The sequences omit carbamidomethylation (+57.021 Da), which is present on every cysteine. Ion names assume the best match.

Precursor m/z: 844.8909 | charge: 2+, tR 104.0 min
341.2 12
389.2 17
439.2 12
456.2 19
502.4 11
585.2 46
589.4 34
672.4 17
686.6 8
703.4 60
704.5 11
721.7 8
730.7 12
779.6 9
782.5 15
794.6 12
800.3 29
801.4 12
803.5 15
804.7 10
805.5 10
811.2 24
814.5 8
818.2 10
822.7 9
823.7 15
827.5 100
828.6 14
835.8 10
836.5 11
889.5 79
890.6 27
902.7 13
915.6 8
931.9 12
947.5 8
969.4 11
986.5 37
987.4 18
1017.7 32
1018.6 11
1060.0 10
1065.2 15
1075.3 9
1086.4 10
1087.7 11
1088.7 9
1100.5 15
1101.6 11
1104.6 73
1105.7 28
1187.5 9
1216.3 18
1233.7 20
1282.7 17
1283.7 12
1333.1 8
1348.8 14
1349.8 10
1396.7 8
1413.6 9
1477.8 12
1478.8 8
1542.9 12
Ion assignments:
* 389.2 = y(3)
* 502.4 = y(4)
* 589.4 = y(5)
* 703.4 = y(6)
* 889.5 = y(7)
* 1017.7 = y(8)
* 1104.6 = y(9)
* 1233.7 = y(10)
* 1348.8 = y(11)
* 1477.8 = y(12)
* 341.2 = b(3)
* 456.2 = b(4)
* 585.2 = b(5)
* 672.4 = b(6)
* 800.3 = b(7)
* 986.5 = b(8)
* 1100.5 = b(9)
* 1187.5 = b(10)
* 1413.6 = b(12)
* 439.2 = b(4)-NH3
* 969.4 = b(8)-NH3
* 1282.7 = b(11)-H2O
* 1396.7 = b(12)-NH3
* 835.8 = prec-H2O^2+
* 704.5 = y(6) M+1
* 801.4 = b(7) M+1
* 890.6 = y(7) M+1
* 987.4 = b(8) M+1
* 1018.6 = y(8) M+1
* 1101.6 = b(9) M+1
* 1105.7 = y(9) M+1
* 1283.7 = b(11)-H2O M+1
* 1349.8 = y(11) M+1
* 1478.8 = y(12) M+1
Suggested sequence: [Delta:H(2)C(2)]-ANEDESQWNSLLEK (90%)
Modified residues: an acetaldehyde adduct on the N-terminus
Calculated mass: 1687.7689 Da
Precursor error: -1.0 ppm
Bonds covered: 11 of 13
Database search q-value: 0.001
Observed mass: 1687.767 Da
Order taken from the database: A1-N2, E13-K14

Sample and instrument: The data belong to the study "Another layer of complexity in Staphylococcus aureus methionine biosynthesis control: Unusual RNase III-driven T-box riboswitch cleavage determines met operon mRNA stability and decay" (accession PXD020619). Species: Staphylococcus aureus subsp. aureus str. Newman. Digestion of the proteins employed trypsin. Fragmentation method: CID. The fragment scans are low resolution (about ±0.5 m/z).